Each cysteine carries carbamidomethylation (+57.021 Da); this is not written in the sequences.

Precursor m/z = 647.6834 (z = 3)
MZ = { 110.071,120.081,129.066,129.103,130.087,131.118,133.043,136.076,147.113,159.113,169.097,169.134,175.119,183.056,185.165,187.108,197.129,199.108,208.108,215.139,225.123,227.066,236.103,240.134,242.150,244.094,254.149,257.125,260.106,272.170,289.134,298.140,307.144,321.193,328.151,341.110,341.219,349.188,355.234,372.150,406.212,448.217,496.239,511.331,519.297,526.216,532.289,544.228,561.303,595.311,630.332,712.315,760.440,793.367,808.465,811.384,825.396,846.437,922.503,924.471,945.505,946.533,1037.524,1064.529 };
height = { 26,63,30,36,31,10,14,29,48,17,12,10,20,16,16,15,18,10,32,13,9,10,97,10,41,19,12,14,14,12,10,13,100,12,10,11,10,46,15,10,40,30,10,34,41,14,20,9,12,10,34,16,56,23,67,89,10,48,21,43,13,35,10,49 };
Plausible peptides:
#1 VPAPTESEIASVLQLVCK (99%)
PTMs: only the fixed ones
Bond coverage: 10 of 17
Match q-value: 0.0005
Protein match: Replication factor C subunit 3 (LOC118276101, A0A2H1VET7)
Position in protein: 184-201
Species: Spodoptera frugiperda
Residues whose order the peaks leave open: V1-P2, A3-E6, S7-E8, S11-V12, L13-Q14
Fragment assignments: y1 +K at 147.113 | y2 +C at 307.144 | y3 +V at 406.212 | y4 +L at 519.297 | y6 +LQ at 760.440 | y8 +SV at 946.533 | b2 +VP at 197.129 | b6 at 595.311 | b8 +SE at 811.384 | b9 +I at 924.471 | y1-H2O at 129.103 | y1-NH3 at 130.087 | y2-H2O at 289.134 | y5-NH3 at 630.332 | b8-H2O at 793.367 | b11-H2O at 1064.529 | a2 at 169.134 | internal-PTE at 328.151 | internal-VLQ at 341.219 | internal-LQL at 355.234 | internal-PAPTE at 496.239 | internal-PTESE at 544.228 | imm. C(cam) at 133.043

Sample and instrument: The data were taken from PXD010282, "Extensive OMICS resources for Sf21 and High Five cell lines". The study covers Spodoptera frugiperda and Trichoplusia ni. Recorded for this sample: strain: Sf21; material: cells; extract: tryptic peptides, high pH reversed-phase prefractionated; method: MaxQuant Andromeda peak list, HCD FTMS. Protein cleavage by trypsin. Processing: isotope clusters collapsed and converted to charge 1; other peaks left as measured.